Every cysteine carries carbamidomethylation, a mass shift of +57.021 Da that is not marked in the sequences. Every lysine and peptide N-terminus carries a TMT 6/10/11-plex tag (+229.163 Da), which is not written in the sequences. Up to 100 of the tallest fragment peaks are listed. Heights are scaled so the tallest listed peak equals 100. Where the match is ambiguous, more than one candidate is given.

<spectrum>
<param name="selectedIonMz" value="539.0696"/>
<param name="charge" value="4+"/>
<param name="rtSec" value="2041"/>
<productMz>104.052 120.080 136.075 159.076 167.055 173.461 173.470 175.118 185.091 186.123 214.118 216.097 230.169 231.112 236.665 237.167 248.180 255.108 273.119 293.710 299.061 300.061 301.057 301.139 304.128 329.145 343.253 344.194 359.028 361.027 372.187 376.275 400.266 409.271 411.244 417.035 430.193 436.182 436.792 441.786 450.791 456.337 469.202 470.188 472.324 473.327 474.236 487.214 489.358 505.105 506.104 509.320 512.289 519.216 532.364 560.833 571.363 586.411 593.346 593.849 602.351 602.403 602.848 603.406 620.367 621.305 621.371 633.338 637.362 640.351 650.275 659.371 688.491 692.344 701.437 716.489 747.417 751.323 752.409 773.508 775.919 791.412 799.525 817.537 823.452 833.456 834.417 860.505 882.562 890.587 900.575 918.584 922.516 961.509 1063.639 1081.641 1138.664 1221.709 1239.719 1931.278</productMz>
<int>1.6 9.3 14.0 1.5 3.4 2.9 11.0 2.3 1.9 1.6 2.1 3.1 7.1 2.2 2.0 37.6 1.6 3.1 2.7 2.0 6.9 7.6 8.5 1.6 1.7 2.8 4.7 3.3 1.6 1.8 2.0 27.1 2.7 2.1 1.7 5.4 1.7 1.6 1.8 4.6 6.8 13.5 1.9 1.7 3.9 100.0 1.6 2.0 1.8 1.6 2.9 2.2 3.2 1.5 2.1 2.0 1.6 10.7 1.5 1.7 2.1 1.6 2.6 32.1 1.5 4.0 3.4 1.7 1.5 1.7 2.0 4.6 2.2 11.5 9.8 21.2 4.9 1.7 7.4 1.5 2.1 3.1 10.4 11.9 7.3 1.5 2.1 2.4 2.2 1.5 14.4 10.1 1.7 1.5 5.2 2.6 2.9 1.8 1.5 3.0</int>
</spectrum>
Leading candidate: LIFLTTYGTNVDLPK, 99%
Modified residues: only the fixed ones
Matched intensity: 65%
Bonds covered: 13 of 14
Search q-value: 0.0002
Source protein: Guanine nucleotide exchange factor synembryn-like protein (CTHT_0058870, G0SCZ0)
Position in protein: 98-112
Neutral mass: 2152.249 Da
Order taken from the database: N10-V11
Peak identities:
120.08,imm(F)
136.08,imm(Y)
159.08,internal GT
186.12,internal NV-CO
214.12,internal NV
216.10,internal TN
230.17,whole tag
237.17,y2²⁺
255.11,internal GTN-H2O
273.12,internal GTN
293.71,y3²⁺
329.15,internal NVD
343.25,b1
372.19,internal GTNV
376.28,y1
430.19,internal TNVD
436.18,internal YGTN
456.34,b2
473.33,y2
586.41,y3
603.41,b3
688.49,a4
701.44,y4
716.49,b4
799.53,b5-H2O
817.54,b5
890.59,a6
900.58,b6-H2O
918.58,b6
1063.64,b7-H2O
1081.64,b7
1138.66,b8
1221.71,b9-H2O
1239.72,b9

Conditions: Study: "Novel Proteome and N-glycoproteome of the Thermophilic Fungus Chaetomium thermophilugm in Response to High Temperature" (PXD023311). The specimen is from Thermochaetoides thermophila. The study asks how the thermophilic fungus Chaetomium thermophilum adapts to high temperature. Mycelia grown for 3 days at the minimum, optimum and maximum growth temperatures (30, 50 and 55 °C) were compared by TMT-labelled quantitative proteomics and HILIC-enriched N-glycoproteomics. Sample details: strain: CGMCC 3.17990; material: mycelium; medium: CCM medium; time: 3 days growth; temperature: 30, 50 and 55 °C mixed in one TMT set; fraction: 9. Digested with trypsin. The mass spectrometer used was Q Exactive Plus, with HCD as the fragmentation method.